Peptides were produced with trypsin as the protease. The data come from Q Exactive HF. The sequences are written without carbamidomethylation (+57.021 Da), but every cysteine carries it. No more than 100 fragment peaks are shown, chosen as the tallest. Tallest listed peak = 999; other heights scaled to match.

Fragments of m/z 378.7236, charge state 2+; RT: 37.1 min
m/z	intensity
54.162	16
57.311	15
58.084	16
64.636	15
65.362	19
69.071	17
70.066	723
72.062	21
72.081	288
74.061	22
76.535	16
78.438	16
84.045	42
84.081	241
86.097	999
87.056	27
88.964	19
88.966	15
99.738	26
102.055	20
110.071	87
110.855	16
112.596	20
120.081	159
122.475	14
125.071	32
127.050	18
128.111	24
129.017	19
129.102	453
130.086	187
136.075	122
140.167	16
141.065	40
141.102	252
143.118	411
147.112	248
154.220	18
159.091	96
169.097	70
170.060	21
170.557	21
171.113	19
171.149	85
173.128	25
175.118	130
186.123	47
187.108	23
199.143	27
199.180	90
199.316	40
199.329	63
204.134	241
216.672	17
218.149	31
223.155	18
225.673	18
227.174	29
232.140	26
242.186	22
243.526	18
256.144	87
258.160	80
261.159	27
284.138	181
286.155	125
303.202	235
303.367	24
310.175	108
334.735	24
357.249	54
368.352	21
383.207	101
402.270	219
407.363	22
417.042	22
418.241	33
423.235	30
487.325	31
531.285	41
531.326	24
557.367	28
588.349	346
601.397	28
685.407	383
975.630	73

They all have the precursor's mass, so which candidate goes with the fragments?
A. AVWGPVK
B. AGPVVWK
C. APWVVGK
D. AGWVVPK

C, i.e. APWVVGK. Matching the b and y ions to the spectrum gives 3 for A, 3 for B, 7 for C and 2 for D.

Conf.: secure
Annotated peaks:
70.066,imm P
72.081,imm V
84.081,imm K-NH3
129.102,y1-H2O
130.086,y1-NH3
141.102,a2
147.112,y1
159.091,imm W
169.097,b2
171.149,internal VV-CO
186.123,y2-H2O
187.108,y2-NH3
199.143,internal VV
204.134,y2
256.144,internal PW-CO
258.160,internal WV-CO
284.138,internal PW
286.155,internal WV
303.202,y3
383.207,internal PWV
402.270,y4
588.349,y5
685.407,y6